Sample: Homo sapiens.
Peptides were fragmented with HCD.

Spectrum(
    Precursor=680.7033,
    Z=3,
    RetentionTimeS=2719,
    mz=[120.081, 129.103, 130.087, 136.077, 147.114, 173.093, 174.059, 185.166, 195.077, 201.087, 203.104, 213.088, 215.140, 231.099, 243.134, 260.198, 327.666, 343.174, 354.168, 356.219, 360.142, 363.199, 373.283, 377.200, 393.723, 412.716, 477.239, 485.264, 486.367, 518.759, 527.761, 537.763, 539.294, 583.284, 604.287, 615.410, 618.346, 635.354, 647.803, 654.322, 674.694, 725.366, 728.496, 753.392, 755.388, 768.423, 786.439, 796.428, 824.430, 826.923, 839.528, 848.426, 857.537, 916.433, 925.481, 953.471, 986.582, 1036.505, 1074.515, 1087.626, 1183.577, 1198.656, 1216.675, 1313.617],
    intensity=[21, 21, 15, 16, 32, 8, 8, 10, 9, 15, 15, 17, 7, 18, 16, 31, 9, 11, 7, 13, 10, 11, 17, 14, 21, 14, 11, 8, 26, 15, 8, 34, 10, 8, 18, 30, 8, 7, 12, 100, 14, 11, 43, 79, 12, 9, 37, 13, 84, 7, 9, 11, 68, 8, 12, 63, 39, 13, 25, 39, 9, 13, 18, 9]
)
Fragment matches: 147.114 = y1 | 260.198 = y2 | 373.283 = y3 | 486.367 = y4 | 615.410 = y5 | 728.496 = y6 | 857.537 = y7 | 986.582 = y8 | 1087.626 = y9 | 1216.675 = y10 | 343.174 = b3 | 539.294 = b5 | 654.322 = b6 | 327.666 = b6++ | 753.392 = b7 | 377.200 = b7++ | 824.430 = b8 | 412.716 = b8++ | 953.471 = b9 | 477.239 = b9++ | 527.761 = b10++ | 129.103 = y1-H2O | 130.087 = y1-NH3 | 839.528 = y7-H2O | 1198.656 = y10-H2O | 635.354 = y11-H2O++ | 1036.505 = b10-H2O | 518.759 = b10-H2O++ | 583.284 = b11-H2O++ | 647.803 = b12-H2O++ | 925.481 = a9 | 674.694 = parent-H2O+++ | 173.093 = internal AE-CO | 201.087 = internal AE | 203.104 = internal ET-CO | 213.088 = internal ET-H2O | 215.140 = internal EL-CO | 231.099 = internal ET | 243.134 = internal EL | 356.219 = internal LEL | 360.142 = internal ETE | 485.264 = internal ELEL
Sequence: GERPVDVAETEELELLLK, almost certain
Formula: C89H150N22O32; Organism: Homo sapiens; Observed mass: 2039.088 Da; Residues whose order the peaks leave open: G1-R3, P4-V5